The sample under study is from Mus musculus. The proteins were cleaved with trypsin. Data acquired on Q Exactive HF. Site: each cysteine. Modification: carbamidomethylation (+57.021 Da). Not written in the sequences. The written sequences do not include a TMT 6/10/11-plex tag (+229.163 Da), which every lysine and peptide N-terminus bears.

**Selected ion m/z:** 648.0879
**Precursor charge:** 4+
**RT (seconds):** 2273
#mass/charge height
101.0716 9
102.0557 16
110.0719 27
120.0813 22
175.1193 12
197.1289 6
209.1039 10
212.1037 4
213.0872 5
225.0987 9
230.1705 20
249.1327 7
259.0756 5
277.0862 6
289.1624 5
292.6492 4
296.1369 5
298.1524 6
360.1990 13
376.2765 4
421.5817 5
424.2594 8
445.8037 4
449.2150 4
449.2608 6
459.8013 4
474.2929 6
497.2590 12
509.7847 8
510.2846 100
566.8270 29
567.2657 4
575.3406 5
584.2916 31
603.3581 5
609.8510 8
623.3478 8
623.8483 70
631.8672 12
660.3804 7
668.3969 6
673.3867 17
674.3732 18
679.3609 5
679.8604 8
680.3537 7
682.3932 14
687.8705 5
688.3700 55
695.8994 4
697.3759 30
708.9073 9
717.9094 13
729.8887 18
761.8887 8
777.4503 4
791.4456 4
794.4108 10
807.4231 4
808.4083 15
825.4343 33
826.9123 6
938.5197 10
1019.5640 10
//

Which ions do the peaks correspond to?
* 101.0716 = immonium Q
* 102.0557 = immonium E
* 110.0719 = immonium H
* 175.1193 = y1
* 209.1039 = int(HA)
* 225.0987 = int(SH)
* 230.1705 = intact tag
* 249.1327 = y4++
* 259.0756 = int(EM[+15.9949]-H2O)
* 277.0862 = int(EM[+15.9949])
* 289.1624 = y2
* 292.6492 = y5++
* 296.1369 = int(SHA)
* 360.1990 = y3
* 424.2594 = b3++
* 497.2590 = y4
* 510.2846 = b5++
* 566.8270 = b6++
* 567.2657 = y5-NH3
* 584.2916 = y5
* 623.8483 = b7++
* 679.3609 = y6-H2O
* 679.8604 = b8-NH3++
* 680.3537 = y6-NH3
* 688.3700 = b8++
* 697.3759 = y6
* 761.8887 = b9++
* 807.4231 = y7-H2O
* 808.4083 = y7-NH3
* 825.4343 = y7
* 938.5197 = y8
* 1019.5640 = b5

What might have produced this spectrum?
KMEGDLNEM[+15.9949]EIQLSHANR 0.99

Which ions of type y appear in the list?
y1, y2, y3, y4, y5, y6, y7 and y8.

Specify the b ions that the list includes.
b3, b5, b6, b7, b8 and b9.

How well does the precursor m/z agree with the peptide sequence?
The theoretical value, m/z 648.0846, yields a relative error of +5.1 ppm.

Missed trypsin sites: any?
Yes, 1; the enzyme did not cut after K1.